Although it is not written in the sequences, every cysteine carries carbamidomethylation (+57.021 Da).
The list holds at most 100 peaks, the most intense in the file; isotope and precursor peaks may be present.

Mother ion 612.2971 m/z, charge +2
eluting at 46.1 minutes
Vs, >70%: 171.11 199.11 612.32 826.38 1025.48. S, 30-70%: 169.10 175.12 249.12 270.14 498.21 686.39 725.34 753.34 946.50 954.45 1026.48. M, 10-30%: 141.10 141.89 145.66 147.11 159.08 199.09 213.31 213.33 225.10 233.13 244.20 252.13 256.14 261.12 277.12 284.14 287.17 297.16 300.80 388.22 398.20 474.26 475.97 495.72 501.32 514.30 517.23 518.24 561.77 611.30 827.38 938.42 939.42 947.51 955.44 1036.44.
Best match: TPAQTNIYCR
Est. probability: 99%
Formula: C51H82N16O17S | Calculated monoisotopic mass: 1222.5765 Da | Precursor mass error: +2.6 ppm | Matched intensity: 49% | Protein match: PML nuclear body scaffold (Pml, F1M589) | Protein positions: 217-226 | Taxon: Rattus norvegicus | Measured neutral mass: 1222.580 Da | Residues the ladder does not order: N6-I7, Y8-C9
Annotation: 141.10 int. PA-CO, 169.10 int. PA, 171.11 a2, 175.12 y1, 199.11 b2, 252.13 b3-H2O, 270.14 b3, 297.16 int. PAQ, 398.20 b4, 498.21 y3, 561.77 y9(2+), 725.34 y5, 826.38 y6, 827.38 y6+i, 954.45 y7, 1025.48 y8, 1026.48 y8+i

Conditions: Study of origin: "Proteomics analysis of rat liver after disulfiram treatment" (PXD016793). Sample species: Rattus norvegicus. Cleaved with trypsin. Instrument: Q Exactive (fragmentation by HCD).